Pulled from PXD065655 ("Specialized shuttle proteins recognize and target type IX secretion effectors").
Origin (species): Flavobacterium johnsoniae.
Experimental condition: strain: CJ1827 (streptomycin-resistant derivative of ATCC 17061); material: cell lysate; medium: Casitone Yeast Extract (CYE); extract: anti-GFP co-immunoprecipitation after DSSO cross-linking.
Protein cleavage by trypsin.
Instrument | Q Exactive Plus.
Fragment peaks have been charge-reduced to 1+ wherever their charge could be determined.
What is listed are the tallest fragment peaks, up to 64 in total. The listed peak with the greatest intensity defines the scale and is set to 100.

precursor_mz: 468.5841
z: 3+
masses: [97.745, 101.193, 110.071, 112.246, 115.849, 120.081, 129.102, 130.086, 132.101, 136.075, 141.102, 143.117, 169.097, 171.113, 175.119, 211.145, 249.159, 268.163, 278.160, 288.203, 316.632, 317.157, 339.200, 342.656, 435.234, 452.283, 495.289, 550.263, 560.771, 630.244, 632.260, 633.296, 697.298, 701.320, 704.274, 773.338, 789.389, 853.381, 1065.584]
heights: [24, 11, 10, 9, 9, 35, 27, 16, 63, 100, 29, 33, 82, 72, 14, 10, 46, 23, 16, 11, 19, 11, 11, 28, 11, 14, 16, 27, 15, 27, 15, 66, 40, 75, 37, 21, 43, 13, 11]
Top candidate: VALPAVGVM(+15.99)DM(+15.99)LR [secure, 99%]
Elemental formula: C60H106N16O18S2
Monoisotopic mass: 1402.7312 Da
Precursor error: -0.5 ppm
Matched intensity: 34%
Explained peaks: 175.119 = y1, 288.203 = y2, 435.234 = y3, 550.263 = y4, 697.298 = y5, 853.381 = y7, 560.771 = y10(2+), 171.113 = b2, 452.283 = b5, 633.296 = y5-CH4SO, 789.389 = y7-CH4SO, 143.117 = a2, 268.163 = int(PAV)